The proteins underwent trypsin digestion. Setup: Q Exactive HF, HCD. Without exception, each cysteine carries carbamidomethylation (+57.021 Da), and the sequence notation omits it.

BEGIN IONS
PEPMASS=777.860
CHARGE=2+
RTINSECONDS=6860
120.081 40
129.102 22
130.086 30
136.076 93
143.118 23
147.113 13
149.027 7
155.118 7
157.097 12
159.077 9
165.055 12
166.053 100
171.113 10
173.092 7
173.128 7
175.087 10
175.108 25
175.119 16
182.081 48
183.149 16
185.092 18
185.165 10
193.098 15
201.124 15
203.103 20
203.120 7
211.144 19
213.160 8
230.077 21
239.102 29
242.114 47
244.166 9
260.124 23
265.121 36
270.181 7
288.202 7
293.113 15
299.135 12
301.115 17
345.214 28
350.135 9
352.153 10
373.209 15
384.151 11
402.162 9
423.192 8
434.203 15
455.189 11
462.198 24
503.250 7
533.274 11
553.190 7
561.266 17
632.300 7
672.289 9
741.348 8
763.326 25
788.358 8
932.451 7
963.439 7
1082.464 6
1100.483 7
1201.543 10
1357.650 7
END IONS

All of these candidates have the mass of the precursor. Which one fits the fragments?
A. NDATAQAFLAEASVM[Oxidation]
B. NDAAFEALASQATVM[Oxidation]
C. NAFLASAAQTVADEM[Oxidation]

A = NDATAQAFLAEASVM[Oxidation]. Matching the b and y ions to the spectrum gives 9 for A, 4 for B and 1 for C.

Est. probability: 99%
Explained peaks:
mz,ion
166.053,y1
265.121,y2
352.153,y3
423.192,y4
230.077,b2
301.115,b3
402.162,b4
672.289,b7
932.451,b9
201.124,y2-CH4SO
384.151,b4-H2O
455.189,b5-H2O
120.081,immonium F